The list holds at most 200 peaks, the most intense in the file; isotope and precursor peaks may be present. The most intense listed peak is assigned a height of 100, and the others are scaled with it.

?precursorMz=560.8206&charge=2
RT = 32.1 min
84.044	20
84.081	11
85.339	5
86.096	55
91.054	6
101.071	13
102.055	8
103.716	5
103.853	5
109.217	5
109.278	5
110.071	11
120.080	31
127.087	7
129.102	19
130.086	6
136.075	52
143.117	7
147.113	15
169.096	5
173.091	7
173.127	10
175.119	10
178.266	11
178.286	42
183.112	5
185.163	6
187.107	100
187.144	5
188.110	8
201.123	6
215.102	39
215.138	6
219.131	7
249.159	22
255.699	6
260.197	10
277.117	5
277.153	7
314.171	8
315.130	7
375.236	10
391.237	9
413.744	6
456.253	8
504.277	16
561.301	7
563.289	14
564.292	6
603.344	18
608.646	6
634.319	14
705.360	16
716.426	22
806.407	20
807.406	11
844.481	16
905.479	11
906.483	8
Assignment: YLQLVEISR (0.99)
Modifications: none | Precursor error: -1.9 ppm | Intensity explained: 33% | Bonds covered: 6 of 8 | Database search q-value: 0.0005 | Species: Bos taurus | Observed mass: 1119.627 Da
Peaks accounted for:
ion	m/z
immonium E-H2O	84.04
immonium L/I	86.10
immonium Q	101.07
immonium E	102.06
immonium Y	136.08
y1	175.12
a2	249.16
b2	277.15
y3	375.24
y7-H2O++	413.74
y4	504.28
y5	603.34
y6	716.43
y7	844.48

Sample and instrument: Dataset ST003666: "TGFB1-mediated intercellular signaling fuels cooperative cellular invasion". Taxon: Homo sapiens. Conditions of this sample: material: conditioned medium; strain: follower subpopulation. Proteolysis was carried out with trypsin. Instrument and fragmentation method: Thermo Orbitrap Fusion Lumos Tribrid, HCD.